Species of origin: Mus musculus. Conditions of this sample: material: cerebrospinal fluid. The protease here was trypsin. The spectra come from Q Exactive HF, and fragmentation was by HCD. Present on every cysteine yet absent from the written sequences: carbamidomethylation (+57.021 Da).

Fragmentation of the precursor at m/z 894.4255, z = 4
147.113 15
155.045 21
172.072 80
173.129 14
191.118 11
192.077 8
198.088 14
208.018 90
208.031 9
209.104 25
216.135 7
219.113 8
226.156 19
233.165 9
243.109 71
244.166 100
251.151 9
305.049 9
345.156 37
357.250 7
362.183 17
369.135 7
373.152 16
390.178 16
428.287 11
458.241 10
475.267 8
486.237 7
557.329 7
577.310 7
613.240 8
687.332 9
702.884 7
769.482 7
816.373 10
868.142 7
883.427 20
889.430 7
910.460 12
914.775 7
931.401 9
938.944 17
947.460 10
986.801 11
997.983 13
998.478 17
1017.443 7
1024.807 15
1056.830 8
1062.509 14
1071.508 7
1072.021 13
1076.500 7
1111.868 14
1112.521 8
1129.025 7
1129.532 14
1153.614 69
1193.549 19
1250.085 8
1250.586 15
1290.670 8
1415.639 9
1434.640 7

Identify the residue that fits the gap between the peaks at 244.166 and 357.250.
The step is 113.084; leucine or isoleucine (L/I) has residue mass 113.084 and matches it.

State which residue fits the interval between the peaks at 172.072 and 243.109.
A difference of 71.037 is observed; it matches alanine (A), residue mass 71.037.

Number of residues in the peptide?
Peptide length = 32 residues.

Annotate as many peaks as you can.
147.113  y1
155.045  b2-NH3
172.072  b2
191.118  internal-AF-CO
219.113  internal-AF
226.156  y2-H2O
243.109  b3
244.166  y2
251.151  internal-LH
357.250  y3
362.183  a4
373.152  b4-NH3
390.178  b4
428.287  y4
486.237  b5-NH3
557.329  y5
577.310  y11 2+
769.482  y7
883.427  y16 2+
938.944  y17-NH3 2+
947.460  y17 2+
997.983  y18 2+
998.478  y18 2+ iso1
1024.807  y27 3+
1062.509  y28 3+
1071.508  y19 2+
1076.500  b10
1129.025  y20 2+
1129.532  y20 2+ iso1
1153.614  y11
1193.549  y21 2+
1250.085  y22 2+
1250.586  y22 2+ iso1
1290.670  y12
1415.639  b13-H2O

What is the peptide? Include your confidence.
* GNAFLDTDNKIEDFTQSCDLHPGDDLVEALPK (prob. 99%)

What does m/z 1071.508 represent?
You are looking at y19 2+ at m/z 1071.508, which corresponds to the last 19 residues (FTQSCDLHPGDDLVEALPK), charge 2+.